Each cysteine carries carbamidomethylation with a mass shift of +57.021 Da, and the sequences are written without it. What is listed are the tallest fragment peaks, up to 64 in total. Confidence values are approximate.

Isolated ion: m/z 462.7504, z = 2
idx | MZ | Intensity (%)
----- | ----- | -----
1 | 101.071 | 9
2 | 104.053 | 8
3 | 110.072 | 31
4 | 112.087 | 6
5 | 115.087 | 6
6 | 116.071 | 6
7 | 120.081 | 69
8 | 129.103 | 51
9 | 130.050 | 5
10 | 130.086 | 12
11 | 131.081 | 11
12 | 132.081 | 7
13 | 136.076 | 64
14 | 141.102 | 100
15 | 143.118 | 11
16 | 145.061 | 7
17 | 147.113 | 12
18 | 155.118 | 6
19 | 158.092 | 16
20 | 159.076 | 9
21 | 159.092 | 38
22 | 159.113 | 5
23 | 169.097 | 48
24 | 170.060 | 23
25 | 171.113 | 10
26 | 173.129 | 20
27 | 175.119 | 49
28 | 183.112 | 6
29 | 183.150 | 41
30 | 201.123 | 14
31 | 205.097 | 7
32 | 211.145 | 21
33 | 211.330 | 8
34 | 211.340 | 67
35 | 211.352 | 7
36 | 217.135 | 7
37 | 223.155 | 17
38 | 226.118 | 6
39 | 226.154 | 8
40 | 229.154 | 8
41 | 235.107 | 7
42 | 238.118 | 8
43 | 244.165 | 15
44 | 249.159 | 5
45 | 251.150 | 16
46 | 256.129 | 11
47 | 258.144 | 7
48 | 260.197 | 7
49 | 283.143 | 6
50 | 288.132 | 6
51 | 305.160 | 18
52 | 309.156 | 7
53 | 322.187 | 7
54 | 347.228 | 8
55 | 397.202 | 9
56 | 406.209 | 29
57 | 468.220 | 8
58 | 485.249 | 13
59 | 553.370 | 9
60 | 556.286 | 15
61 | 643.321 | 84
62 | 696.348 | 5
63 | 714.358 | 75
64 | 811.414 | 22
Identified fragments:
ion	m/z
y1	175.119
y2	322.187
y3	485.249
y4	556.286
y5	643.321
y6	714.358
y7	811.414
y7++	406.209
b2	211.145
y1-NH3	158.092
y2-NH3	305.160
y3-NH3	468.220
y6-H2O	696.348
y7-H2O++	397.202
a2	183.150
int(AS-CO)	131.081
int(PA-CO)	141.102
int(AS)	159.076
int(PA)	169.097
int(AY)	235.107
int(PAS-H2O)	238.118
int(PAS)	256.129
imm R-NH3	112.087
imm F	120.081
imm Y	136.076
ID: LPASAYFR
Chance of being right: 99%
Other contenders: none
Mass error: -0.3 ppm | Explained intensity: 59% | Cleavages seen: 7 of 7 | Observed mass: 923.486 Da | Order taken from the database: none

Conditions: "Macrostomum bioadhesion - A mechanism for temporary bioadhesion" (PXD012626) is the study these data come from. Species sampled: Macrostomum lignano. Sample details: strain: DV1. The digest was prepared with trypsin. Mass spectrometer Q Exactive, fragmentation HCD.